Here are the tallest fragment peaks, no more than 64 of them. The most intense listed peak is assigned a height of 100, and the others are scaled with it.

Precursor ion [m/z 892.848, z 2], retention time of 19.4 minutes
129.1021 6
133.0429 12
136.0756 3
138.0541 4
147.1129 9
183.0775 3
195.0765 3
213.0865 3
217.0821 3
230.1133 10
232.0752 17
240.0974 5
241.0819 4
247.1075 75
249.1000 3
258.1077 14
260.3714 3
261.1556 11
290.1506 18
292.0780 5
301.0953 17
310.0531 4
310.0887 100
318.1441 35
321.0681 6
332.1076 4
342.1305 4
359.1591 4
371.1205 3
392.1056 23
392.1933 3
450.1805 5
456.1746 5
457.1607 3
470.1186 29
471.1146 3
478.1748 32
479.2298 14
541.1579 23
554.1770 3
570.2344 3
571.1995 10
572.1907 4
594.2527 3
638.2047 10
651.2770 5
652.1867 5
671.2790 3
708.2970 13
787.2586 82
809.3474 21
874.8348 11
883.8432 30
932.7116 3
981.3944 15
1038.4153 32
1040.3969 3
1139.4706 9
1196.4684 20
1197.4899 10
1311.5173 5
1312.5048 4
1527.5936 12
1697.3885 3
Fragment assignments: b(8)-NH3 (787.26), y(11) (1038.42), parent-H2O²⁺ (883.84), y(8) (809.35), y(13) (1196.47), y(10) (981.39), b(2) (258.11), y(4) (479.23), y(7) (708.30), y(16) (1527.59), y(2) (261.16), a(2) (230.11), b(5)-H2O (571.20), y(1) (147.11), y(12) (1139.47), y(1)-H2O (129.10), y(14) (1311.52), y(6) (651.28), b(4)-H2O (456.17), b(2)-H2O (240.10), b(2)-NH3 (241.08), b(5)-NH3 (572.19), b(3)-NH3 (342.13), b(3) (359.16), internal TDD (332.11), y(5) (594.25), b(4)-NH3 (457.16), y(3) (392.19), y(12)²⁺ (570.23), internal TD (217.08)
Best hit: QETDDGTGGDTGGDSMNK
Posterior probability: 99%
Also possible: none in contention
Modified residues: none | Formula: C66H105N21O35S | Calculated mass: 1783.6803 Da | Explained intensity: 43% | Order not shown by the fragments: Q1-E2, G9-D10

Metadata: The sample was taken from Giardia lamblia ATCC 50803. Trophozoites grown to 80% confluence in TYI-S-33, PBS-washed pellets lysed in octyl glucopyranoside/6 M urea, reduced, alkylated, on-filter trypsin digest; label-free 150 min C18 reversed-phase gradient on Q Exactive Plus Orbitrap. Sample conditions: material: trophozoite cells; medium: TYI-S-33; strain: WB-C6; genotype: parental, metronidazole sensitive. enzyme=trypsin. Instrument used: Q Exactive Plus. Fragmentation used: HCD.